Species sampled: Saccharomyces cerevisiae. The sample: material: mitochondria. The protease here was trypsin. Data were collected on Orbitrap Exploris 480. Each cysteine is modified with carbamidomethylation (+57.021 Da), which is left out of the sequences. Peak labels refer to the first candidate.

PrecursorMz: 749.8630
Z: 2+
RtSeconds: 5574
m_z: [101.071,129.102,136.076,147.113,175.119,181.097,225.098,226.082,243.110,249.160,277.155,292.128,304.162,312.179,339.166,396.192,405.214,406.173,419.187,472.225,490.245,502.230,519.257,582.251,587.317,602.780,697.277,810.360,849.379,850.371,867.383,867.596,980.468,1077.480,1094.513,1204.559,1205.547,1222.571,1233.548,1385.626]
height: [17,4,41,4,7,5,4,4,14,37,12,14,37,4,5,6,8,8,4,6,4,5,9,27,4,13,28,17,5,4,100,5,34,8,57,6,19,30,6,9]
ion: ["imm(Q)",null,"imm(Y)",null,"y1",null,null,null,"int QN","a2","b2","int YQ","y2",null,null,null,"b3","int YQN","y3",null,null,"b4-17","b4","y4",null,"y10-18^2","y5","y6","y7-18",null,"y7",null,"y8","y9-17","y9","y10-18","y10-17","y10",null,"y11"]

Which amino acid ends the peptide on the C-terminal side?
That is arginine (R).

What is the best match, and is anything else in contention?
IYQNLGLDYDER
ID confidence: 0.99
Other candidates: none

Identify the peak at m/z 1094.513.
What appears at m/z 1094.513 is y9, namely the last 9 residues (NLGLDYDER), charge 1+.